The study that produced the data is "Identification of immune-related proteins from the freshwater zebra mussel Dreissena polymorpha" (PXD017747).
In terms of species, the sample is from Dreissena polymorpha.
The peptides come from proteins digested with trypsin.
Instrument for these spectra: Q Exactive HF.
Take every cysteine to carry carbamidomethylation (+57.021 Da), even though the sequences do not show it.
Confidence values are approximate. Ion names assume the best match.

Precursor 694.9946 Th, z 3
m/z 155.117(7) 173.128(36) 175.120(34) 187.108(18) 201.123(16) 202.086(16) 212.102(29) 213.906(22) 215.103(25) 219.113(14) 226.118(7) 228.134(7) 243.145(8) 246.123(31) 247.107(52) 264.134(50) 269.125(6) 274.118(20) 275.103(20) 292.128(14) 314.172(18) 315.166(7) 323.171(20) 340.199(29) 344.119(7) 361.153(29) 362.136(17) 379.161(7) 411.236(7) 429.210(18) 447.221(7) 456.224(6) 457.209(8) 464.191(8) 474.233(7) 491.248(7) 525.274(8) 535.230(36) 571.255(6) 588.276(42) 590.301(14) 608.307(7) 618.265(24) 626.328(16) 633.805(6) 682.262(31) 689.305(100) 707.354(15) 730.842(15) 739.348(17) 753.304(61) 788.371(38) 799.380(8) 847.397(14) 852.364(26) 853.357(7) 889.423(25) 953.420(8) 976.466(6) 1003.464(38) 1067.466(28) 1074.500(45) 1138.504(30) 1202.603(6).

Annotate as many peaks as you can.
y1 +R 175.120, y3 +CE 464.191, y4 +A 535.230, y5 +M(+15.99) 682.262, y6 +A 753.304, y7 +V 852.364, y8 +T 953.420, y9 +N 1067.466, y10 +A 1138.504, y11^2 +K 633.805, y13^2 +PN 739.348, b2 +QY 292.128, b3 +S 379.161, y5-64 618.265, y6-64 689.305, y7-64 788.371, y8-64 889.423, y9-64 1003.464, y10-64 1074.500, y11-64 1202.603, y13-64^2 707.354, y13-17^2 730.842, b2-18 274.118, b2-17 275.103, b3-18 361.153, b3-17 362.136, b4-18 474.233, b5-18 588.276, b7-18 799.380, a2 264.134, internal SIN 315.166, internal PNK 340.199, internal PNKA 411.236, internal PNKANT 626.328

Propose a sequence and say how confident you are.
QYSINPNKANTVAM(+15.99)ACER
Conf.: very high, 99%

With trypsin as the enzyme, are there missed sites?
n = 1; after K8.